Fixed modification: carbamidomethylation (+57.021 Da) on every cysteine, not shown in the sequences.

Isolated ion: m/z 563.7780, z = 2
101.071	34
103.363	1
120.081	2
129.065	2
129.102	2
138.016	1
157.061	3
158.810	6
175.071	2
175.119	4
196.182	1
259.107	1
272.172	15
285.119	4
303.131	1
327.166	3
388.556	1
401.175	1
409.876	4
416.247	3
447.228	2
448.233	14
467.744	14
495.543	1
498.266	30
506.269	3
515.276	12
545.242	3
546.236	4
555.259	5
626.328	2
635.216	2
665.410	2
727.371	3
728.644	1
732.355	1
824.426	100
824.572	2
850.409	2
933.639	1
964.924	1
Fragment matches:
- 175.12: y1
- 272.17: y2
- 498.27: y4
- 626.33: y5
- 727.37: y6
- 824.43: y7
- 175.07: b2
- 303.13: b3
- 467.74: y8-H2O^2
- 157.06: b2-H2O
- 285.12: b3-H2O
- 555.26: p-NH3^2
- 327.17: internal QPT
- 101.07: imm(Q)
Proposed sequence: SSQPTQPEPR
Confidence in the match: 99%
Other candidates: none in contention
Modifications: none
Elemental formula: C46H75N15O18
Theoretical neutral mass: 1125.5415 Da
Precursor error: -0.0 ppm
Intensity explained: 74%
Backbone bonds with an ion: 7 of 9
Protein: Sterol regulatory element-binding protein cleavage-activating protein (SCAP, Q12770)
Location: 887-896
Measured neutral mass: 1125.541 Da
Stretches of unproven order: P7-E8

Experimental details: Source organism: Homo sapiens. Sample details: strain: HCT116; material: cells; treatment: DSP crosslinking; extract: immunoprecipitation, on-bead tryptic digest. Protease used: trypsin. Instrument: Q Exactive Plus. Peaks come from MaxQuant's processed lists, in which most multiply charged fragments are given as 1+.